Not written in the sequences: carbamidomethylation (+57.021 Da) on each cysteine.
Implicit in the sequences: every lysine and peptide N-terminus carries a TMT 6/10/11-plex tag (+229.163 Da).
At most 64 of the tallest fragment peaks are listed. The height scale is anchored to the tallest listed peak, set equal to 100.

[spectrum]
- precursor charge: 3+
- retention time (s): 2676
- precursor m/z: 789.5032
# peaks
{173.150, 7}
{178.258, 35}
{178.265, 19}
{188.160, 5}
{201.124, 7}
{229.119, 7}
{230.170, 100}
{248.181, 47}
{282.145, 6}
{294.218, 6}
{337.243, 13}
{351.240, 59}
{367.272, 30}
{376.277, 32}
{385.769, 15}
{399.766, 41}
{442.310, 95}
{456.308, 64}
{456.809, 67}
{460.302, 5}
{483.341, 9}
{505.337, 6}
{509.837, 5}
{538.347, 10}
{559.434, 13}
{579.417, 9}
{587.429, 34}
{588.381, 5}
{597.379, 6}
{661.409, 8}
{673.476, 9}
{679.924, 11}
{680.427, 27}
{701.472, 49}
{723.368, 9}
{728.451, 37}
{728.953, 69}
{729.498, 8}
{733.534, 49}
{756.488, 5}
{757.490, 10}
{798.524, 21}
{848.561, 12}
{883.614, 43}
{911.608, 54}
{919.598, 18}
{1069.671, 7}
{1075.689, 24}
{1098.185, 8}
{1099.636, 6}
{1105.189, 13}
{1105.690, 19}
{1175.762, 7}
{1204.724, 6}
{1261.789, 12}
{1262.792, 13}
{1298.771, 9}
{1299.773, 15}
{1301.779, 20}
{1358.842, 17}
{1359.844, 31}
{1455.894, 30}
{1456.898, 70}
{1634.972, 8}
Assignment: KNPLPPSVGVADKK
Confidence in the match: 99%
Not ruled out: none
Mods: only the fixed ones; Formula: C97[13C]16H192N22[15N]4O27; Calculated monoisotopic mass: 2365.4868 Da; Error: +0.4 ppm; Matched intensity: 58%; Bond coverage: 12 of 13; From protein: Plasminogen activator inhibitor 1 RNA-binding protein isoform X2 (Serbp1, A0A8C2MCV4); Location: 79-92; Organism: Cricetulus griseus; Precursor neutral mass: 2365.488 Da; Residues the ladder does not order: S7-V8
Fragment annotation:
230.17 intact tag
282.15 int. PPS
294.22 b1 2+
351.24 b2 2+
367.27 y2 2+
376.28 y1
399.77 b3 2+
456.31 b4 2+
456.81 b4 2+ 13C
460.30 y4 2+
509.84 y5 2+
538.35 y6 2+
559.43 a1
587.43 b1
673.48 a2
679.92 y9 2+
701.47 b2
728.45 y10 2+
733.53 y2
798.52 b3
848.56 y3
883.61 a4
911.61 b4
919.60 y4
1075.69 y6
1261.79 y8
1262.79 y8 13C
1358.84 y9
1455.89 y10

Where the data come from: The sample is from Cricetulus griseus. Experimental condition: tmt channels: CHO-K1-IgG cells, CHL-YN-IgG cells, lung tissue (triplicates); fraction: 24. Digestion of the proteins employed trypsin. Instrument: Orbitrap Fusion Lumos, HCD.